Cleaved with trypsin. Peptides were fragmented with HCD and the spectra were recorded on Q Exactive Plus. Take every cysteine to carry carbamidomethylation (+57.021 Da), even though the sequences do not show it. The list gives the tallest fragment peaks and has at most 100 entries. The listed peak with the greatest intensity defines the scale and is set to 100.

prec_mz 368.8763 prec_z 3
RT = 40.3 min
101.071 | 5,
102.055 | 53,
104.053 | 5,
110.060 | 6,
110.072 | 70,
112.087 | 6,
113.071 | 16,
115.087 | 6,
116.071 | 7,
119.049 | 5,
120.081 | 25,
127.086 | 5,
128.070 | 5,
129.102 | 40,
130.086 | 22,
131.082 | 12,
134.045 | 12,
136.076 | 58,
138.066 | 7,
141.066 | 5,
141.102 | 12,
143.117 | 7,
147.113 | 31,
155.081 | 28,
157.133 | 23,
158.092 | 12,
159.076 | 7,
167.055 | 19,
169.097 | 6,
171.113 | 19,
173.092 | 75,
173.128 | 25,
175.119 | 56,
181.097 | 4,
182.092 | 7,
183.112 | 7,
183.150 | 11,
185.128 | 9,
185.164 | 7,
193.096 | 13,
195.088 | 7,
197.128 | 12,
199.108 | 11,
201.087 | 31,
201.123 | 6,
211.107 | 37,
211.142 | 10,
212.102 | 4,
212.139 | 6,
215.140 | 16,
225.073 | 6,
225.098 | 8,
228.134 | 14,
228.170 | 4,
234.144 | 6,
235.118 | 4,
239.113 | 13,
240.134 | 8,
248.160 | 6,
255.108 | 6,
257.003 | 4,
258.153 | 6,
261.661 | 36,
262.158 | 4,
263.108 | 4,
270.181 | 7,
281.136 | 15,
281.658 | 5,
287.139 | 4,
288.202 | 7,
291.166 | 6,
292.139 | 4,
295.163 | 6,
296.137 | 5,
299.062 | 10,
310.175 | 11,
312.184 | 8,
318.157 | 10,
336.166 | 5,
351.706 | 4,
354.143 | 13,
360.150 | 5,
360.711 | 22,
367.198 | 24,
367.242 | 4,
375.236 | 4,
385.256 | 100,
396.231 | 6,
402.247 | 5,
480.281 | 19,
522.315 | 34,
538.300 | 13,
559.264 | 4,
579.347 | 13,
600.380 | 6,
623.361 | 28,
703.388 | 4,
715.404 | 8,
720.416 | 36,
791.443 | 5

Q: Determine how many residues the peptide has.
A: Residues: 10.

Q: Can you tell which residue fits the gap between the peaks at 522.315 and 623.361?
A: The interval measures 101.046 and matches threonine (T), residue mass 101.048.

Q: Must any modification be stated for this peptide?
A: No modifications to list.

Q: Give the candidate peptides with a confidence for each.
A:
  AELAPTHPIR: 99%

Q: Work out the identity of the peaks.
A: 175.119 y(1), 288.202 y(2), 385.256 y(3), 522.315 y(4), 261.661 y(4)²⁺, 623.361 y(5), 312.184 y(5)²⁺, 720.416 y(6), 360.711 y(6)²⁺, 396.231 y(7)²⁺, 201.087 b(2), 158.092 y(1)-NH3, 367.242 y(3)-H2O, 703.388 y(6)-NH3, 351.706 y(6)-H2O²⁺, 367.198 b(4)-H2O, 173.092 a(2), 318.157 int PTH-H2O, 336.166 int PTH, 102.055 E immonium, 110.072 H immonium, 112.087 R-NH3 immonium